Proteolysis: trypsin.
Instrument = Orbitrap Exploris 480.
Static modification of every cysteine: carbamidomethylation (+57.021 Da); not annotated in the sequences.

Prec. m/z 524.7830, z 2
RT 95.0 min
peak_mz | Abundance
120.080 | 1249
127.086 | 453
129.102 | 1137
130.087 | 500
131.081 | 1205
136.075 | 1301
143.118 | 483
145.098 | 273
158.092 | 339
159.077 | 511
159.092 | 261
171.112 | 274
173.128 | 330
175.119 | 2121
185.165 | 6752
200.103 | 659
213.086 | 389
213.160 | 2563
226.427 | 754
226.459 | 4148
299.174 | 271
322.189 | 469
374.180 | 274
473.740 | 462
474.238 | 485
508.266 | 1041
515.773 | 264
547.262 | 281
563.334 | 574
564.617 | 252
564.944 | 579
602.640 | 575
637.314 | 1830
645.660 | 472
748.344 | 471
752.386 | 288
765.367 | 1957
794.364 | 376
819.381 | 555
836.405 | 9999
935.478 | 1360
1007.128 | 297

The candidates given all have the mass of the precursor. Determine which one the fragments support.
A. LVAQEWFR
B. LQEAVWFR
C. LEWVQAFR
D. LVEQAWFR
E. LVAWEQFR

Answer: A

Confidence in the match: almost certain
Peak assignments:
120.080 → immonium F
143.118 → internal VA-CO
158.092 → y1-NH3
159.092 → immonium W
171.112 → internal VA
175.119 → y1
185.165 → a2
200.103 → internal AQ
213.160 → b2
299.174 → internal VAQ
322.189 → y2
374.180 → y5-H2O++
508.266 → y3
515.773 → precursor-H2O++
637.314 → y4
748.344 → y5-NH3
765.367 → y5
819.381 → y6-NH3
836.405 → y6
935.478 → y7